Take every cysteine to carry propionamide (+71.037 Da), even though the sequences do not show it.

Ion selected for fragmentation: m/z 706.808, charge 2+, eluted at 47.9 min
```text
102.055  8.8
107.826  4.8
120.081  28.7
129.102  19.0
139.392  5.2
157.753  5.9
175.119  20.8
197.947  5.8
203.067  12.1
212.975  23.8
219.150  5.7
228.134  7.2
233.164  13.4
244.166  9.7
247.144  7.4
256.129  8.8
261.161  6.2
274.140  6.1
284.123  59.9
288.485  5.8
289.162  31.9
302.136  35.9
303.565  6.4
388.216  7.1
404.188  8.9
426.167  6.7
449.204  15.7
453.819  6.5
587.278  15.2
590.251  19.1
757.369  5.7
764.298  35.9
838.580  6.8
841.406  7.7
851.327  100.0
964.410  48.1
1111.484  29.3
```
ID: DSVFLSCGEDNR (firm)
Molecular formula: C57H89N17O23S; Calculated mass: 1411.6038 Da; Share of listed intensity explained: 77%; Bonds covered: 9 of 11; Protein match: Methylosome protein WDR77 (WDR77, Q5E9I7); Location: 180-191; Species: Bos taurus; Measured neutral mass: 1411.601 Da
Labelled peaks: 175.119 = y1 +R, 289.162 = y2 +N, 404.188 = y3 +D, 590.251 = y5 +GE, 764.298 = y6 +C, 851.327 = y7 +S, 426.167 = y7++, 964.410 = y8 +L, 1111.484 = y9 +F, 203.067 = b2 +DS, 302.136 = b3 +V, 449.204 = b4 +F, 284.123 = b3-H2O, 274.140 = a3, 219.150 = internal VF-CO, 233.164 = internal FL-CO, 247.144 = internal VF, 261.161 = internal FL, 102.055 = immonium E, 120.081 = immonium F

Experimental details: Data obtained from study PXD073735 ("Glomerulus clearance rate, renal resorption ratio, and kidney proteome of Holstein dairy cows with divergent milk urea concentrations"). Species sampled: Bos taurus. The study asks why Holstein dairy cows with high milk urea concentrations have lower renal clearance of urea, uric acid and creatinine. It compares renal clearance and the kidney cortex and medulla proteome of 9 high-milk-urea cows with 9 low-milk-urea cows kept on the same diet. Experimental condition: strain: German Holstein; material: kidney cortex and medulla; medium: total mixed ration, 15% crude protein. Proteins were proteolysed with trypsin. Source instrument: Q Exactive HF.